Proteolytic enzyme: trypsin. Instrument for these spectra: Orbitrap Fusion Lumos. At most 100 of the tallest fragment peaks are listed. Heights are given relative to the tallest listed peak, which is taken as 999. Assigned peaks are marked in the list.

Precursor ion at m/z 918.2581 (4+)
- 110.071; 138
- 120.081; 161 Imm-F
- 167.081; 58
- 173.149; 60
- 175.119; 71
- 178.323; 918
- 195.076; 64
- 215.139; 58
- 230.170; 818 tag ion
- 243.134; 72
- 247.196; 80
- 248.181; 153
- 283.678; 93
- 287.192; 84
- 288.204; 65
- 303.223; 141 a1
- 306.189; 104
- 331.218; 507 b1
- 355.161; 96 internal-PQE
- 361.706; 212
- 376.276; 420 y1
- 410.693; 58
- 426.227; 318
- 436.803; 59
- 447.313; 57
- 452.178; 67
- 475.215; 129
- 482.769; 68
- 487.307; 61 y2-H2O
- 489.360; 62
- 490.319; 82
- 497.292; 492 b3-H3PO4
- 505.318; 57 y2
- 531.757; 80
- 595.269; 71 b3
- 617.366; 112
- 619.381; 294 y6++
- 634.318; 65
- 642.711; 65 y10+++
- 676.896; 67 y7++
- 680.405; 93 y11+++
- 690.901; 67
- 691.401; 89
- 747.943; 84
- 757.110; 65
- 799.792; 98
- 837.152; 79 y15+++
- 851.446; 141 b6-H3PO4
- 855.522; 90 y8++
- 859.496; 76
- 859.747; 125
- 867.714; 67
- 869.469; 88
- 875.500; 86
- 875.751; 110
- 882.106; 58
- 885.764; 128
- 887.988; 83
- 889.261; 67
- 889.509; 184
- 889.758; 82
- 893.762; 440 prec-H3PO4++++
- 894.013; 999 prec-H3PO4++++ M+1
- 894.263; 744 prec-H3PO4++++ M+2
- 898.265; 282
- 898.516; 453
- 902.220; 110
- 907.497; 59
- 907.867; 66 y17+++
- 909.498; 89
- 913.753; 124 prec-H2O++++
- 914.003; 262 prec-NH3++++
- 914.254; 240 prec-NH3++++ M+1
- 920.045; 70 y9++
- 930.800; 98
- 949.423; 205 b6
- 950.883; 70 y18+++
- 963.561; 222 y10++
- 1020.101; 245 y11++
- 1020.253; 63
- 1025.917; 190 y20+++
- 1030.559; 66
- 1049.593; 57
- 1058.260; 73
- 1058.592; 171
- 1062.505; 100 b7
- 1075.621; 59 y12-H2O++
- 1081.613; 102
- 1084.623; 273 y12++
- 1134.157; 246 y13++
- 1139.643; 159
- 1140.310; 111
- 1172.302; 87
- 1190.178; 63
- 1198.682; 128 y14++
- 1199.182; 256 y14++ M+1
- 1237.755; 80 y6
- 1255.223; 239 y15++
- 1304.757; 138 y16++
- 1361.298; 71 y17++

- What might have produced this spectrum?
  [TMT6plex]-TPS[Phospho]PQEIVLEVELSEK[TMT6plex]DVK[TMT6plex]EFEK[TMT6plex] (confidence 0.99)

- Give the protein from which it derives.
  Isoform 3 of Titin (Ttn, A2ASS6-3), residues 5208 to 5230; it is shared, with other genes numbering 1.

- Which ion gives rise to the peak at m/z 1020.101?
  m/z 1020.101 is y11++: the last 11 residues (LSEKDVKEFEK), charge 2+.

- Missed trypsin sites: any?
  The enzyme failed to cut after K16 and K19, giving a count of 2.